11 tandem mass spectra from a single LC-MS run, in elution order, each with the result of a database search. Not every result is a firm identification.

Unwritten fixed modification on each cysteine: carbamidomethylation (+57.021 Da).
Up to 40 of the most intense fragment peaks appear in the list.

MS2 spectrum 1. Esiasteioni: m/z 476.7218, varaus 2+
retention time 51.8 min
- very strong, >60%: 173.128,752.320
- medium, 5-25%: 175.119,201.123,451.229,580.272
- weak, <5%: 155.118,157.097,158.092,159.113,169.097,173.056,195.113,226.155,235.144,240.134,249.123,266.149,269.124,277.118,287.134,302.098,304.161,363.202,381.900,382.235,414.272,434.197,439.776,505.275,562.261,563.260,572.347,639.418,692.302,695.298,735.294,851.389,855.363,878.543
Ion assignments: 175.119 = y1+, 304.161 = y2+, 451.229 = y3+, 580.272 = y4+, 695.298 = y5+, 752.320 = y6+, 851.389 = y7+, 201.123 = b2+, 158.092 = y1-NH3+, 287.134 = y2-NH3+, 562.261 = y4-H2O+, 735.294 = y6-NH3+, 240.134 = b3-H2O+, 173.128 = a2+, 157.097 = int(VG), 173.056 = int(GD), 249.123 = int(EF-CO), 277.118 = int(EF), 302.098 = int(GDE)
Putative peptide: TVGDEFER [99%]
Share of listed intensity explained: 83%
Measured neutral mass: 951.429 Da

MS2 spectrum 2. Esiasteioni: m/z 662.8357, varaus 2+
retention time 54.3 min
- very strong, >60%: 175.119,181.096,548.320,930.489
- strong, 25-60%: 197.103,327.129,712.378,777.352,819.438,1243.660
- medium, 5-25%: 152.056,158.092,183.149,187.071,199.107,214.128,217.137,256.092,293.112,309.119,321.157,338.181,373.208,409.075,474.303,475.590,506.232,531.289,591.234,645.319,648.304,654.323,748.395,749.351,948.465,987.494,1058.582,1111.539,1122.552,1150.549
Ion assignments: 175.119 = y1+, 338.181 = y2+, 548.320 = y4+, 748.395 = y6+, 819.438 = y7+, 948.465 = y8+, 1111.539 = y9+, 214.128 = b2+, 506.232 = b4+, 648.304 = b6+, 777.352 = b7+, 987.494 = b9+, 1150.549 = b10+, 158.092 = y1-NH3+, 321.157 = y2-NH3+, 531.289 = y4-NH3+, 197.103 = b2-NH3+, 749.351 = a7+, 1122.552 = a10+, 654.323 = parent-NH3++, 293.112 = int(YE)
Putative peptide: GRYEAAEPLYR [99%]
Share of listed intensity explained: 54%
Measured neutral mass: 1323.657 Da

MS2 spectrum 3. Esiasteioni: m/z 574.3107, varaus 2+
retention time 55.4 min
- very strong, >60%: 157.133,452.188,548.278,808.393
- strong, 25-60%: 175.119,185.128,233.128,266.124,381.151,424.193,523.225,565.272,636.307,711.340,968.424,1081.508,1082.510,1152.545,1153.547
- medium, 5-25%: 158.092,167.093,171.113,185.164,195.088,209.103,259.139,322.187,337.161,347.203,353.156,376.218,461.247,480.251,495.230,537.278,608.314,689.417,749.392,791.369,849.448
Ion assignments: 376.218 = y4+, 689.417 = y7+, 849.448 = y8+, 171.113 = b2+, 480.251 = y9-H2O++
Putative peptide: VAQCSLIASAK [90%]
Share of listed intensity explained: 5%
Measured neutral mass: 1146.607 Da
Probable co-eluting peptide: IADAGHAICPYSNATR (3+, m/z 572.94): 175.119 = y1+, 185.128 = b2+, 347.203 = y3+, 461.247 = y4+, 548.278 = y5+, 565.272 = b6+, 636.307 = b7+, 711.340 = y6+, 749.392 = b8+, 808.393 = y7+, 968.424 = y8+, 1081.508 = y9+, 1152.545 = y10+

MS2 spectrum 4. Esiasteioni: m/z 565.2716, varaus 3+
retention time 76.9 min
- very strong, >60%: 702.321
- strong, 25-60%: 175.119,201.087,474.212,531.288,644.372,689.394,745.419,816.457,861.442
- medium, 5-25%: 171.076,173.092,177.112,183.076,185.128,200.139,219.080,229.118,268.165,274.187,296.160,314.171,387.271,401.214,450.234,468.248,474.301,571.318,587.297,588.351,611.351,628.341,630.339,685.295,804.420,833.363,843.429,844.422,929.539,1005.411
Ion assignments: 175.119 = y1+, 274.187 = y2+, 387.271 = y3+, 474.301 = y4+, 588.351 = y5+, 689.394 = y6+, 804.420 = y7+, 861.442 = y8+, 474.212 = b4+, 587.297 = b5+, 702.321 = b6+, 833.363 = b7+, 1005.411 = b9+, 571.318 = y5-NH3+, 843.429 = y8-H2O+, 844.422 = y8-NH3+, 685.295 = b6-NH3+, 229.118 = int(ID)
Putative peptide: RMGEIDMGDTNSIVR [99%]
Share of listed intensity explained: 50%
Measured neutral mass: 1692.793 Da
Probable co-eluting peptide: EALATLGGIER (2+, m/z 565.31): 201.087 = b2+, 314.171 = b3+, 531.288 = y5+, 644.372 = y6+, 745.419 = y7+, 816.457 = y8+, 929.539 = y9+

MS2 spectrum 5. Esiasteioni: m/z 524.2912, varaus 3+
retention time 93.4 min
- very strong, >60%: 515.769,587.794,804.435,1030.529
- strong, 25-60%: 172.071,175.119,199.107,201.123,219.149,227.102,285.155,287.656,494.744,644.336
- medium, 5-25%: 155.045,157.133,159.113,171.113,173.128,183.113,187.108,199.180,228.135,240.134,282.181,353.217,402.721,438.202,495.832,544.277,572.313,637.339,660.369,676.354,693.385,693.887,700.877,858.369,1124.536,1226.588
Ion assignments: 804.435 = y7+, 402.721 = y7++, 1030.529 = y9+, 515.769 = y9++, 572.313 = y10++, 228.135 = b3+, 201.123 = y2-NH3+
Putative peptide: GAVSLLPEPFREGAK [90%]
Share of listed intensity explained: 27%
Measured neutral mass: 1569.852 Da

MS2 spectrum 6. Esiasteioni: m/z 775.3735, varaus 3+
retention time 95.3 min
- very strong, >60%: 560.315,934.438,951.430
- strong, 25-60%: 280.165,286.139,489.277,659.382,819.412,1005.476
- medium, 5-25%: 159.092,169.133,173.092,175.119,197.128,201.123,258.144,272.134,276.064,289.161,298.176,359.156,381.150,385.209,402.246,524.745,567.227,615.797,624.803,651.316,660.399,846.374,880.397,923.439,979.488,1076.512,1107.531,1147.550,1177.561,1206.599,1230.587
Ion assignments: 175.119 = y1+, 289.161 = y2+, 402.246 = y3+, 489.277 = y4+, 560.315 = y5+, 659.382 = y6+, 819.412 = y7+, 934.438 = y8+, 1005.476 = y9+, 1076.512 = y10+, 1177.561 = y11+, 286.139 = b3+, 385.209 = b4+, 880.397 = b8+, 951.430 = b9+, 524.745 = b10++, 1147.550 = b11+, 624.803 = b12++, 272.134 = y2-NH3+, 1230.587 = b12-H2O+, 615.797 = b12-H2O++, 651.316 = b13-H2O++, 258.144 = a3+, 923.439 = a9+, 169.133 = int(PV-CO), 173.092 = int(TA), 197.128 = int(PV), 201.123 = int(VT), 276.064 = int(DC), 280.165 = int(PVT-H2O), 298.176 = int(PVT), 359.156 = int(TAAD), 381.150 = int(HDGA), 159.092 = immonium W
Putative peptide: DGLVWHDGAPVTAADCVASINR [99%]
Share of listed intensity explained: 93%
Measured neutral mass: 2323.099 Da

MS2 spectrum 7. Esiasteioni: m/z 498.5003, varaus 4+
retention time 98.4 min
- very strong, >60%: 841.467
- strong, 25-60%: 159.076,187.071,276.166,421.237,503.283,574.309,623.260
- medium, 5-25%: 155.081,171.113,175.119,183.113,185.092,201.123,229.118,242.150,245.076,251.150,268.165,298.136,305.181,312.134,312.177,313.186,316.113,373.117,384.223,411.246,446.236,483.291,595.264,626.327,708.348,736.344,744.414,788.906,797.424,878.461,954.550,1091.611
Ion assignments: 175.119 = y1+, 312.177 = y2+, 411.246 = y3+, 574.309 = y4+, 744.414 = y6+, 841.467 = y7+, 421.237 = y7++, 954.550 = y8+, 1091.611 = y9+, 788.906 = y13++, 187.071 = b2+, 159.076 = a2+, 155.081 = int(PG), 201.123 = int(LD-CO), 229.118 = int(LD), 251.150 = int(IH), 268.165 = int(LPG), 373.117 = int(PDC), 623.260 = int(PDCIH), 736.344 = int(PDCIHL)
Putative peptide: GELDPDCIHLPGIYVHR [99%]
Share of listed intensity explained: 62%
Measured neutral mass: 1989.972 Da
Probable co-eluting peptide: AVAAAVLGDGNAVEFVPTTGK (4+, m/z 497.52): 171.113 = b2+, 242.150 = b3+, 305.181 = y3+, 313.186 = b4+, 384.223 = b5+, 483.291 = b6+, 503.283 = y5+, 878.461 = y8+

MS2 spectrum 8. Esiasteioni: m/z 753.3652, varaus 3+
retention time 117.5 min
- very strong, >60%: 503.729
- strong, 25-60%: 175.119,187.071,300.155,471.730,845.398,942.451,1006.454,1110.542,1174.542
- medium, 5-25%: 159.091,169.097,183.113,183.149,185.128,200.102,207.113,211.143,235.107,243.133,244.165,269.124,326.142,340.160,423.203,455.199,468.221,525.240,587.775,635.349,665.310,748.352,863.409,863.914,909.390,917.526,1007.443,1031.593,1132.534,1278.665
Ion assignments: 175.119 = y1+, 665.310 = y5+, 909.390 = y7+, 455.199 = y7++, 1006.454 = y8+, 503.729 = y8++, 1174.542 = y10+, 587.775 = y10++, 187.071 = b2+, 300.155 = b3+, 748.352 = y6-CH4SO+, 845.398 = y7-CH4SO+, 423.203 = y7-CH4SO++, 942.451 = y8-CH4SO+, 471.730 = y8-CH4SO++, 1110.542 = y10-CH4SO+, 169.097 = int(PA), 183.149 = int(LP-CO), 200.102 = int(AQ), 211.143 = int(LP), 243.133 = int(EL), 269.124 = int(PGN), 340.160 = int(PGNA), 468.221 = int(PGNAQ)
Putative peptide: GELFGPGNAQLPAPPM[Oxidation]LMMDR [80%]; or GELFGPGNAQLPAPPMLM[Oxidation]MDR [5%]; or other [15%]
Measured neutral mass: 2257.074 Da

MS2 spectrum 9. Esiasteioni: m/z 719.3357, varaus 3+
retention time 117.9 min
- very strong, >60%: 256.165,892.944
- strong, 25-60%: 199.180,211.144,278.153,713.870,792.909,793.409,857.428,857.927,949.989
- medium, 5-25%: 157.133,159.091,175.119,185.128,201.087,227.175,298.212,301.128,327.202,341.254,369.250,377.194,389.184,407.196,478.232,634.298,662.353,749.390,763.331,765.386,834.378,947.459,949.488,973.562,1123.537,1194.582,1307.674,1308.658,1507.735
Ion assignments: 175.119 = y1+, 377.194 = y3+, 634.298 = y6+, 763.331 = y7+, 834.378 = y8+, 947.459 = y9+
Putative peptide: LGYQTGLDM[Oxidation]DVIAEAADMAR [90%]
Share of listed intensity explained: 10%
Measured neutral mass: 2154.985 Da
Probable co-eluting peptide: AALLAESAPPRDIADALAEMK (3+, m/z 718.38): 256.165 = b3+, 278.153 = y2+, 369.250 = b4+, 407.196 = y3+, 478.232 = y4+, 662.353 = y6+

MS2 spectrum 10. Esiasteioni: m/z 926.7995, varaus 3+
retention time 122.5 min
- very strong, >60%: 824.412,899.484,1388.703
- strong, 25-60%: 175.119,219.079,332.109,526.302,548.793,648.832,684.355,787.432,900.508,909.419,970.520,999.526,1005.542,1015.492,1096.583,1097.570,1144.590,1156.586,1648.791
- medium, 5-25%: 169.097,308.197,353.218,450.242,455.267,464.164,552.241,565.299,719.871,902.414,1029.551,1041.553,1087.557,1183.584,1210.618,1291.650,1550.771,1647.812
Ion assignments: 175.119 = y1+, 999.526 = y8+, 1096.583 = y9+, 548.793 = y9++, 1210.618 = y10+, 1550.771 = y13+, 1647.812 = y14+, 824.412 = y14++, 308.197 = int(PPI), 455.267 = int(PPIF), 526.302 = int(PPIFA), 552.241 = int(PPQDN)
Putative peptide: NTVGYAPPIFAPPQDNPPEWEVIAR [90%]
Share of listed intensity explained: 29%
Measured neutral mass: 2777.377 Da
Probable co-eluting peptide: MSMNPFDEIAVEEAIR (2+, m/z 926.43): 219.079 = b2+, 464.164 = b4+, 787.432 = y7+, 1029.551 = y9+, 1144.590 = y10+, 1291.650 = y11+, 1388.703 = y12+

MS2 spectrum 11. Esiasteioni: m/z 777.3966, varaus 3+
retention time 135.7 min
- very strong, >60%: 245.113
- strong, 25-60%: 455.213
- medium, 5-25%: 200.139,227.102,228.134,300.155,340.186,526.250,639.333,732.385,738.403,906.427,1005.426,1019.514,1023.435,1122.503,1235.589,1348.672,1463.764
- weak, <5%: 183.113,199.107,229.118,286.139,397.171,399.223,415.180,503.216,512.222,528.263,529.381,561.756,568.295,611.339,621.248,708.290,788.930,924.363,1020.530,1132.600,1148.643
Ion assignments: 245.113 = y2+, 708.290 = b6+, 924.363 = b8+, 1023.435 = b9+, 512.222 = b9++, 1122.503 = b10+, 561.756 = b10++, 1235.589 = b11+, 1348.672 = b12+, 227.102 = y2-H2O+, 738.403 = y7-H2O+, 1005.426 = b9-H2O+, 503.216 = b9-H2O++, 286.139 = a3+, 229.118 = int(LD), 300.155 = int(LDA), 340.186 = int(LPE), 399.223 = int(DALV), 455.213 = int(PELD), 526.250 = int(PELDA), 639.333 = int(PELDAL)
Putative peptide: TDPHEQESVVLLPELDALVPE [90%]
Share of listed intensity explained: 71%
Measured neutral mass: 2329.168 Da

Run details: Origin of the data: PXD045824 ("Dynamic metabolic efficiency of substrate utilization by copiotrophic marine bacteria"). The study's record names Alteromonas macleodii and Ruegeria pomeroyi DSS-3. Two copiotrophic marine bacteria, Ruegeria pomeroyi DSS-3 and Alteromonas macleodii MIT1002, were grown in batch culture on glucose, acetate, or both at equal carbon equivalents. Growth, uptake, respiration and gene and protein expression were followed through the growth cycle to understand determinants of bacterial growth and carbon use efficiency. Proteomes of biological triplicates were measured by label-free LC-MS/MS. Protein extracts, tryptic digest; trap and C18 Reprosil-Gold nanoLC column, 190 min formic acid/acetonitrile gradient; Orbitrap Fusion, orbitrap MS1 at 240000 resolution, data-dependent ion-trap MS/MS, label-free. The enzyme used for digestion was trypsin. Run on Orbitrap Fusion.